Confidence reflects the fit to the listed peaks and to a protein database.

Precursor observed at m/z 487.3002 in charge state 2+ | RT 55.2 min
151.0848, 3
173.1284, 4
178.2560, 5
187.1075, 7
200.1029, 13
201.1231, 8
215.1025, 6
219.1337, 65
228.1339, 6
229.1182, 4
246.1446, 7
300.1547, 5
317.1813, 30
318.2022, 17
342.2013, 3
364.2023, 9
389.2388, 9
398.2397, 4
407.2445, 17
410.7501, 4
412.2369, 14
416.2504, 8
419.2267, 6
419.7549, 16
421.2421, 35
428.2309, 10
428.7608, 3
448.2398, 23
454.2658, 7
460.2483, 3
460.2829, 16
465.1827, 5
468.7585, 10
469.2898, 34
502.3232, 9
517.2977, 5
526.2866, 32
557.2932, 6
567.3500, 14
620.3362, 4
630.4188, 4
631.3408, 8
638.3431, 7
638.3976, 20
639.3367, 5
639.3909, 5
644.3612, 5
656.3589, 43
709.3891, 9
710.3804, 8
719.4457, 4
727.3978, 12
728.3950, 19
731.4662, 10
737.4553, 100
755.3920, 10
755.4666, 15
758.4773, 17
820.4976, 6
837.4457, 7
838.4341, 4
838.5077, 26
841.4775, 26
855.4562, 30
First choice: ELTKIAVTV
Confidence in the match: 0.99
Runners-up: -
Modifications: none
Formula: C44H80N10O14
Calculated mass: 972.5855 Da
Mass error: +0.3 ppm
Share of listed intensity explained: 34%
Bond coverage: 7 of 8
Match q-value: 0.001
Peak identities: b7-H2O at 737.46 | y2 at 219.13 | b8-H2O at 838.51 | y3 at 318.20 | b8-H2O^2 at 419.75 | b7 at 755.47 | b5-H2O at 567.35 | y7 at 731.47 | y5 at 502.32 | y4 at 389.24 | y2-H2O at 201.12 | b4-H2O at 454.27 | y6 at 630.42 | b8^2 at 428.76
Probable second peptide in the scan: EVINTVAQV [z=2] - b2 at 229.12 | y2 at 246.14 | y3 at 317.18 | b3 at 342.20 | y4 at 416.25 | y5 at 517.30 | b5 at 557.29 | y6 at 631.34 | b6 at 656.36 | b7 at 727.40 | b8 at 855.46

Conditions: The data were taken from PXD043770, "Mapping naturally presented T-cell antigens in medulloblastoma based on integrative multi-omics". The sample was sourced from Homo sapiens. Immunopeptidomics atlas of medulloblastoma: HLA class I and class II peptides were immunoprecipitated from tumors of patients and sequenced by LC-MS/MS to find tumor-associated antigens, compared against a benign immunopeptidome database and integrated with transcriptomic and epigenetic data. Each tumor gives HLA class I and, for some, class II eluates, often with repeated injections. No protease step here; the peptides were measured undigested. Instrument: Orbitrap Fusion Lumos (fragmentation by CID).